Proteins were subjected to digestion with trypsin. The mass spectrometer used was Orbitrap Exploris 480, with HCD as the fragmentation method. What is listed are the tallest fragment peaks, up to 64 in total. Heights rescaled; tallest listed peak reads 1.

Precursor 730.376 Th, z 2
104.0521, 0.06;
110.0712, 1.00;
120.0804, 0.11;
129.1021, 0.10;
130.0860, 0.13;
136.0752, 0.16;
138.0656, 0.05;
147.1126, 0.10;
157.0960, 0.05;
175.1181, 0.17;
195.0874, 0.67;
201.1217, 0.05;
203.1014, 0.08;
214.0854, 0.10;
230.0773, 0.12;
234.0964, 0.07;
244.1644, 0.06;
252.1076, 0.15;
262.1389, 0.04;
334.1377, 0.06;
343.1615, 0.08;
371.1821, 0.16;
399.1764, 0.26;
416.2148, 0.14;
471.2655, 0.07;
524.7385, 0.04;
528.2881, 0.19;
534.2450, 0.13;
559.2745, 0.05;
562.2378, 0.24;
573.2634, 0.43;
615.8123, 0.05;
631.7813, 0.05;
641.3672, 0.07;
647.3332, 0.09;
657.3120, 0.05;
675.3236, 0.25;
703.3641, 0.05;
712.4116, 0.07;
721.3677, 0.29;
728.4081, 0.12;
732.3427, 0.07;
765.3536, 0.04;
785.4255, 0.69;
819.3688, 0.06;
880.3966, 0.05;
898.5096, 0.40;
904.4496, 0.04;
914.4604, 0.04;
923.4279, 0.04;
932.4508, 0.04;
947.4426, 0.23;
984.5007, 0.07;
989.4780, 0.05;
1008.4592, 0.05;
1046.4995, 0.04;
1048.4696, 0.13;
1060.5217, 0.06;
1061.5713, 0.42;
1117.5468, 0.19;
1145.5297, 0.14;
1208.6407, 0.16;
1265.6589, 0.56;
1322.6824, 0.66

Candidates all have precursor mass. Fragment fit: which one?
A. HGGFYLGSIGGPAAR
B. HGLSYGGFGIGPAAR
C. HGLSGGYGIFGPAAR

HGGFYLGSIGGPAAR, listed as A. How many b and y ions does each candidate match? 21 for A, 9 for B and 7 for C.

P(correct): 99%
Fragment assignments:
* 175.1181 = y1
* 471.2655 = y5
* 528.2881 = y6
* 641.3672 = y7
* 728.4081 = y8
* 785.4255 = y9
* 898.5096 = y10
* 1061.5713 = y11
* 1208.6407 = y12
* 1265.6589 = y13
* 1322.6824 = y14
* 195.0874 = b2
* 252.1076 = b3
* 399.1764 = b4
* 562.2378 = b5
* 675.3236 = b6
* 732.3427 = b7
* 819.3688 = b8
* 932.4508 = b9
* 989.4780 = b10
* 1046.4995 = b11
* 234.0964 = b3-H2O
* 657.3120 = b6-H2O
* 914.4604 = b9-H2O
* 371.1821 = a4
* 534.2450 = a5
* 721.3677 = precursor-H2O^2
* 201.1217 = internal-SI
* 110.0712 = Imm-H
* 120.0804 = Imm-F
* 136.0752 = Imm-Y